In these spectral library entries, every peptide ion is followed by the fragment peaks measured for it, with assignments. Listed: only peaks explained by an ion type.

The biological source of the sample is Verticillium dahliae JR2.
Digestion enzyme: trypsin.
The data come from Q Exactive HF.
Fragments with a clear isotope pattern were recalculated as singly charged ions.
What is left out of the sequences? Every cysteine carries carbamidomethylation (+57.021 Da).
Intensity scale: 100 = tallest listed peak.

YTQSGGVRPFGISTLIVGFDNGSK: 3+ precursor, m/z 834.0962
187.144 : 4 internal TL-28
215.139 : 4 internal TL
237.123 : 26 a2
247.108 : 11 b2-18
265.117 : 9 b2
270.181 : 55 internal IVG
291.165 : 10 y3
375.165 : 9 b3-18
405.211 : 29 y4
520.236 : 12 y5
667.307 : 16 y6
717.361 : 4 b14-18^2+
724.325 : 100 y7
806.379 : 5 y8-17
823.393 : 88 y8
849.420 : 8 b8
936.480 : 56 y9
1011.054 : 5 y20^2+
1049.556 : 13 y10
1150.573 : 9 b11
1237.625 : 8 y12
1263.650 : 5 b12
1433.712 : 10 b14-18
1451.710 : 6 b14
1564.794 : 4 b15
2108.100 : 25 y21
P(correct): 0.99

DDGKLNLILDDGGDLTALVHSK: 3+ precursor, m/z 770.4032
186.124 : 8 internal GK
200.141 : 5 internal LN-28
201.125 : 7 internal LD-28
203.066 : 9 a2
215.140 : 5 internal LT
225.099 : 12 internal HS
228.135 : 10 internal LN
229.117 : 8 internal LD
230.078 : 8 internal DGG
231.062 : 12 b2
234.146 : 16 y2
237.135 : 6 internal VH
341.219 : 16 internal LNL
344.145 : 11 internal LDD
345.105 : 10 internal DDGG
353.193 : 14 y3-18
371.204 : 66 y3
398.170 : 6 b4-18
416.180 : 6 b4
454.303 : 4 internal LNLI
470.273 : 32 y4
511.252 : 14 b5-18
529.264 : 17 b5
583.357 : 24 y5
626.282 : 7 b6-17
643.303 : 25 b6
654.395 : 49 y6
721.357 : 6 b14^2+
728.394 : 7 a7
737.429 : 5 y7-18
738.388 : 7 b7-18
739.366 : 18 b7-17
755.441 : 64 y7
756.388 : 100 b7
841.482 : 5 a8
851.474 : 6 b8-18
852.446 : 17 b8-17
868.525 : 23 y8
869.476 : 57 b8
965.536 : 7 b9-17
982.553 : 14 b9
983.557 : 22 y9
1040.577 : 17 y10
1079.575 : 5 b10-18
1097.590 : 39 b10
1212.624 : 39 b11
1309.633 : 9 b13-17
1327.647 : 49 y13
1440.737 : 17 y14
1441.702 : 26 b14
P(correct): 0.99

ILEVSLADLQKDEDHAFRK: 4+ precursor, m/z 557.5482
199.181 : 100 a2
227.176 : 44 b2
300.156 : 22 internal LAD
356.220 : 9 b3
387.187 : 18 internal SLAD
450.284 : 9 y3
521.318 : 21 y4
658.380 : 54 y5
693.861 : 6 y11^2+
751.375 : 8 y12^2+
786.890 : 40 y13^2+
902.455 : 17 y7
1017.474 : 49 y8
1145.565 : 43 y9
1273.618 : 7 y10
1772.895 : 55 y15
P(correct): 0.99

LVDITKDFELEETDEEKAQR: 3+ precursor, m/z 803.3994
175.120 : 17 y1
185.165 : 100 a2
213.160 : 24 b2
230.150 : 18 internal TK
328.188 : 86 b3
374.216 : 18 y3
502.308 : 21 y4
760.392 : 22 y6
875.417 : 42 y7
933.948 : 33 y15^2+
976.463 : 78 y8
1061.551 : 30 b9
1105.499 : 55 y9
1234.555 : 27 y10
1738.773 : 50 y14
P(correct): 0.99